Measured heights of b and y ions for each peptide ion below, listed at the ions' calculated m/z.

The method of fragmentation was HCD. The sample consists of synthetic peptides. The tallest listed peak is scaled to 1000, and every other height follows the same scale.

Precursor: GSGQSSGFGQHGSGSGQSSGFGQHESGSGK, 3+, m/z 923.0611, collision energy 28
145.061;152 <b(2)>
147.113;50 <y(1)>
202.082;71 <b(3)>
204.134;127 <y(2)>
330.141;156 <b(4)>
348.188;124 <y(4)>
417.173;193 <b(5)>
435.220;351 <y(5)>
443.704;72 <y(9) 2+>
504.205;110 <b(6)>
517.239;93 <y(10) 2+>
545.749;172 <y(11) 2+>
564.262;233 <y(6)>
589.265;213 <y(12) 2+>
632.781;168 <y(13) 2+>
688.285;80 <b(16) 2+>
696.811;88 <y(14) 2+>
701.321;334 <y(7)>
708.295;74 <b(8)>
725.321;117 <y(15) 2+>
752.314;148 <b(17) 2+>
768.837;89 <y(16) 2+>
795.830;102 <b(18) 2+>
797.348;127 <y(17) 2+>
840.864;83 <y(18) 2+>
869.375;542 <y(19) 2+>
886.401;432 <y(9)>
937.904;252 <y(20) 2+>
1030.434;551 <b(11)>
1030.444;551 <y(22) 2+>
1033.470;136 <y(10)>
1090.491;361 <y(11)>
1103.979;127 <y(23) 2+>
1132.489;717 <y(24) 2+>
1166.982;264 <b(25) 2+>
1174.487;100 <b(13)>
1176.005;1000 <y(25) 2+>
1210.498;101 <b(26) 2+>
1219.521;405 <y(26) 2+>
1231.509;101 <b(14)>
1264.555;280 <y(13)>
1375.562;87 <b(16)>
1449.635;78 <y(15)>

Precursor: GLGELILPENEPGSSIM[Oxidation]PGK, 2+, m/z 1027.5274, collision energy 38
147.113;138 <y(1)>
171.113;326 <b(2)>
204.134;237 <y(2)>
228.134;354 <b(3)>
301.187;1000 <y(3)>
357.177;789 <b(4)>
448.222;306 <y(4)>
470.261;763 <b(5)>
561.307;34 <y(5)>
583.345;255 <b(6)>
648.339;109 <y(6)>
735.371;34 <y(7)>
792.392;53 <y(8)>
889.445;475 <y(9)>
1018.487;36 <y(10)>
1132.530;48 <y(11)>
1358.626;191 <y(13)>

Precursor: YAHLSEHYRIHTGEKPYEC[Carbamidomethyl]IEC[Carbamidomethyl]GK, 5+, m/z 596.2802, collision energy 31
147.113;532 <y(1)>
204.134;444 <y(2)>
235.108;552 <b(2)>
243.129;106 <b(4) 2+>
303.649;70 <y(5) 2+>
364.165;954 <y(3)>
372.167;622 <b(3)>
383.665;103 <y(6) 2+>
419.696;68 <b(7) 2+>
469.902;86 <b(11) 3+>
485.251;129 <b(4)>
493.208;1000 <y(4)>
503.585;70 <b(12) 3+>
565.606;139 <b(14) 3+>
572.283;100 <b(5)>
578.244;480 <y(9) 2+>
579.278;203 <b(9) 2+>
606.292;699 <y(5)>
608.304;190 <b(15) 3+>
635.820;111 <b(10) 2+>
640.655;73 <b(16) 3+>
642.292;141 <y(10) 2+>
701.325;105 <b(6)>
704.349;504 <b(11) 2+>
714.003;445 <y(17) 3+>
735.324;173 <y(12) 2+>
738.024;139 <b(18) 3+>
759.690;189 <y(18) 3+>
766.322;736 <y(6)>
785.847;217 <y(13) 2+>
791.367;163 <b(19) 3+>
831.714;378 <y(20) 3+>
847.905;96 <b(14) 2+>
869.409;282 <y(21) 3+>
895.365;372 <y(7)>
944.427;79 <b(23) 3+>
1001.448;82 <b(8)>
1058.428;146 <y(8)>
1155.481;402 <y(9)>

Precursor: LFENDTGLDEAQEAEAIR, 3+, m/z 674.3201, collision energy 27
175.119;267 <y(1)>
261.160;205 <b(2)>
288.203;113 <y(2)>
359.240;261 <y(3)>
390.202;74 <b(3)>
408.714;82 <y(7) 2+>
444.233;71 <y(8) 2+>
488.283;487 <y(4)>
559.320;950 <y(5)>
688.362;1000 <y(6)>
816.421;638 <y(7)>
887.458;217 <y(8)>
1016.501;70 <y(9)>
1131.528;93 <y(10)>

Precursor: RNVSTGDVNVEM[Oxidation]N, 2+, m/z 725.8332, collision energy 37
133.061;253 <y(1)>
271.151;50 <b(2)>
280.096;539 <y(2)>
308.164;5 <b(6) 2+>
365.678;36 <b(7) 2+>
370.220;83 <b(3)>
409.139;56 <y(3)>
415.212;45 <b(8) 2+>
457.252;90 <b(4)>
508.207;16 <y(4)>
521.767;105 <b(10) 2+>
558.299;59 <b(5)>
586.289;7 <b(11) 2+>
615.321;57 <b(6)>
622.250;4 <y(5)>
730.348;1000 <b(7)>
829.416;211 <b(8)>
943.459;645 <b(9)>
1042.528;124 <b(10)>
1171.570;214 <b(11)>
1318.606;4 <b(12)>

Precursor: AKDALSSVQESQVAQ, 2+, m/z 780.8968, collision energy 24
147.076;708 <y(1)>
200.139;55 <b(2)>
218.114;1000 <y(2)>
315.166;93 <b(3)>
317.182;178 <y(3)>
386.203;98 <b(4)>
445.241;53 <y(4)>
450.743;3 <b(9) 2+>
499.287;176 <b(5)>
532.273;73 <y(5)>
558.780;20 <b(11) 2+>
586.320;90 <b(6)>
622.810;108 <b(12) 2+>
661.315;39 <y(6)>
672.344;125 <b(13) 2+>
673.352;41 <b(7)>
707.862;75 <b(14) 2+>
772.420;137 <b(8)>
789.374;83 <y(7)>
888.442;15 <y(8)>
900.479;67 <b(9)>
975.474;14 <y(9)>
1029.521;72 <b(10)>
1062.506;33 <y(10)>
1116.553;36 <b(11)>
1175.590;10 <y(11)>
1244.612;114 <b(12)>
1246.627;3 <y(12)>
1343.680;274 <b(13)>
1361.654;5 <y(13)>
1414.717;162 <b(14)>